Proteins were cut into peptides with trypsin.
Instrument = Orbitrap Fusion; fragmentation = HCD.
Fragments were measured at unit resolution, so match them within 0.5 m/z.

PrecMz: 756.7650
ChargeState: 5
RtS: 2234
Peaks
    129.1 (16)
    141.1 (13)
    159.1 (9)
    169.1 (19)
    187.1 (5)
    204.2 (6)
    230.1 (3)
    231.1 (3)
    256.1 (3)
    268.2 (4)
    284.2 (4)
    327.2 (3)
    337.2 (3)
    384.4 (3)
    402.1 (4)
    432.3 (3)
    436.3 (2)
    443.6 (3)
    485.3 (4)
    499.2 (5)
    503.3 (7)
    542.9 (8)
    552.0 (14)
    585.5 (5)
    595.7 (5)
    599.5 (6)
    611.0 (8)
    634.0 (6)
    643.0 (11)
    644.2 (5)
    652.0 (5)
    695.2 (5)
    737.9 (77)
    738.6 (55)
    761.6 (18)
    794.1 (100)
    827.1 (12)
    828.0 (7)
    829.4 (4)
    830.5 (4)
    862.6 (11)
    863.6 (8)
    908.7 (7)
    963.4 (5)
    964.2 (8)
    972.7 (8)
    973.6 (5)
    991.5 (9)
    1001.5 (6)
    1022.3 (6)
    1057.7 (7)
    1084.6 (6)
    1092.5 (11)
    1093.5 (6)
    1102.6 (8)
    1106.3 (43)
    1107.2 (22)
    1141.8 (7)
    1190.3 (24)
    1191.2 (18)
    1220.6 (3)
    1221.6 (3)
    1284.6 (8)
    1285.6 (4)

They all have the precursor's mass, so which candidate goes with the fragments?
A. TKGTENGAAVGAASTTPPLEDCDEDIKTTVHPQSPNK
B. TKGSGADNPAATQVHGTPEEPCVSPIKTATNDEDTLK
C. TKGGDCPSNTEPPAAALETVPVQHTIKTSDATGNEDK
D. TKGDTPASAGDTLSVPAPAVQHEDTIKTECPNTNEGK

D, peptide TKGDTPASAGDTLSVPAPAVQHEDTIKTECPNTNEGK.

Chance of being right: 99%
Assignments: 129.1 (y1-H2O) | 187.1 (y2-NH3) | 204.2 (y2) | 230.1 (b2) | 402.1 (b4) | 485.3 (b5-H2O) | 503.3 (b5) | 542.9 (b12-H2O++) | 552.0 (b12++) | 611.0 (y11++) | 652.0 (b14++) | 737.9 (y20+++) | 738.6 (b23-H2O+++) | 761.6 (y21+++) | 794.1 (y22+++) | 827.1 (y23+++) | 829.4 (b9) | 862.6 (y8) | 863.6 (y8 13C) | 908.7 (y16++) | 991.5 (y9) | 1001.5 (b11) | 1057.7 (y19++) | 1084.6 (b12-H2O) | 1092.5 (y10) | 1093.5 (y10 13C) | 1102.6 (b12) | 1106.3 (y20++) | 1141.8 (y21++) | 1190.3 (y22++) | 1220.6 (y11) | 1284.6 (b14-H2O)